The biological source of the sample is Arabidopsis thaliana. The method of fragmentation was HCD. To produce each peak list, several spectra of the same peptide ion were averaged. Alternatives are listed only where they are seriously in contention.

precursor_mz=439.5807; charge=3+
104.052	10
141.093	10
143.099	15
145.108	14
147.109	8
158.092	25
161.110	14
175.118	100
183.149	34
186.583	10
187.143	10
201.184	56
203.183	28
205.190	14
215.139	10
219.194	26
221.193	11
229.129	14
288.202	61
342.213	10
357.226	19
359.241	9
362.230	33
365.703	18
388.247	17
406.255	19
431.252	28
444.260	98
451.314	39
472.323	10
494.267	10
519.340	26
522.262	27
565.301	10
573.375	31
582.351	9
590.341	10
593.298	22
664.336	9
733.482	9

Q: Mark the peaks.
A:
104.05: M immonium
362.23: b1
451.31: y1
494.27: a2
522.26: b2
565.30: a3
582.35: y2
593.30: b3
664.34: b4

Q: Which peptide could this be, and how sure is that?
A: (itraq8)-GC(cam)AAAMK(itraq8) - 0.99

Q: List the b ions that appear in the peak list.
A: b1, b2, b3 and b4.

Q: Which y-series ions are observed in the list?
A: y1 and y2.

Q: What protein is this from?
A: Adenosylhomocysteinase 1 (SAHH1, O23255), residues 276 to 282; it is shared, with other genes numbering 1.